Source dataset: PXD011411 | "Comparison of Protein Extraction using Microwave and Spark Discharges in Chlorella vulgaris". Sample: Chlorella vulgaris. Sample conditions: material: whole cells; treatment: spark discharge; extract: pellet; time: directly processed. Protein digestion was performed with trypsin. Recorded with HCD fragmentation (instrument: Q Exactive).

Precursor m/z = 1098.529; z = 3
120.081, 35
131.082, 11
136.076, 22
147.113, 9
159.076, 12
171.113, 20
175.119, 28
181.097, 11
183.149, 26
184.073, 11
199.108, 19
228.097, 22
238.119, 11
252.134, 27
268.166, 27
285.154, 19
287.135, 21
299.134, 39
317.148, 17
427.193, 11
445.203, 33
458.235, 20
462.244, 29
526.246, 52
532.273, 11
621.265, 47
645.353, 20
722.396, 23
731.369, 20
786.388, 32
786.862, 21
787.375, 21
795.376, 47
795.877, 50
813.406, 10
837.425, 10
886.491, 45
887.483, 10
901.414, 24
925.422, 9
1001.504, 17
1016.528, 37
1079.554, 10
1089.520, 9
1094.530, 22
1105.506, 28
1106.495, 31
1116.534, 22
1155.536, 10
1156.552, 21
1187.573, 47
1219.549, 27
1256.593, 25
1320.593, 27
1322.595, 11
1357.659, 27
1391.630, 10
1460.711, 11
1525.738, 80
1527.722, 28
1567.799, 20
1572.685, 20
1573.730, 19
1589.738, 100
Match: GPVETSGDSLYPGGFFDPLGLADDPDTLAELK
Certainty: 0.90
Modifications: none; Theoretical neutral mass: 3292.5663 Da; Share of listed intensity explained: 19%; Protein match: Chlorophyll a-b binding protein, chloroplastic (D9Q98_002614, A0A9D4YZI8); Precursor neutral mass: 3292.565 Da; Specificity: one end was not made by the enzyme; Order not fixed by the main ion series: G1-Y11, P12-D17, P18-L19, G20-L21, P25-L31
Fragment assignments: 120.081 immonium F, 136.076 immonium Y, 147.113 y1, 886.491 y8, 925.422 b10-H2O, 1001.504 y9, 1094.530 y21++, 1106.495 b11, 1116.534 y10, 1187.573 y11, 1357.659 y13, 1567.799 y15